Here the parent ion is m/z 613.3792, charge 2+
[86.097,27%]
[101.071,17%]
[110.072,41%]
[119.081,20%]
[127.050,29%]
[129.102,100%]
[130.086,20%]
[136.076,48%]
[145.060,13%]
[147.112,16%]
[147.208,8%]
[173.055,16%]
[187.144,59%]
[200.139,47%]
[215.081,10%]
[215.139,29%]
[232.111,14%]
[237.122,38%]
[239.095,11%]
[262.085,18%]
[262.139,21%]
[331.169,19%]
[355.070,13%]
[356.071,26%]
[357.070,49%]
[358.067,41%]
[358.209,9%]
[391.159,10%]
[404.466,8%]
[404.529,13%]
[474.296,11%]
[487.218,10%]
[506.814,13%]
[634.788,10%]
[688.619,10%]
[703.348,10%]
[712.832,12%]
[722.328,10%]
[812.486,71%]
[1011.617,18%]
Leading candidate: TLAKPLQVLDK
Match probability: 0.99
Formula: C56H100N14O16 | Calculated monoisotopic mass: 1224.7442 Da | Explained intensity: 40% | Bonds covered: 5 of 10 | Source protein: Peroxisomal hydratase-dehydrogenase-epimerase (FOX2, Q02207) | Measured neutral mass: 1224.744 Da | Order taken from the database: T1-L2, A3-K4, P5-Q7, V8-L9
Fragment annotation:
- 86.097: Imm-L/I
- 101.071: Imm-Q
- 129.102: y1-H2O
- 130.086: y1-NH3
- 147.112: y1
- 187.144: a2
- 215.139: b2
- 262.139: y2
- 474.296: y4
- 812.486: y7
- 1011.617: y9

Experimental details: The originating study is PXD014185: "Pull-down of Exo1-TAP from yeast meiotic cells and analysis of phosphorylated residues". The sample was obtained from Saccharomyces cerevisiae. Study of how the Cdc5 kinase phosphorylates the nuclease Exo1 during meiotic recombination in budding yeast. TAP-tagged Exo1 was pulled down from synchronous ndt80-deleted meiotic cells after induction of CDC5, and the gel band was analysed to map phosphorylated residues. Recorded for this sample: strain: VBD2070; material: meiotic cells; genotype: ndt80 deletion, Exo1-TAP, inducible CDC5; treatment: CDC5 induction; time: 8 h 15 min in meiosis (1 h 15 min after CDC5 induction); medium: sporulation medium; extract: Exo1-TAP pull-down, excised gel band. Proteins were cut into peptides with trypsin. Instrument: Q Exactive HF-X (fragmentation by HCD).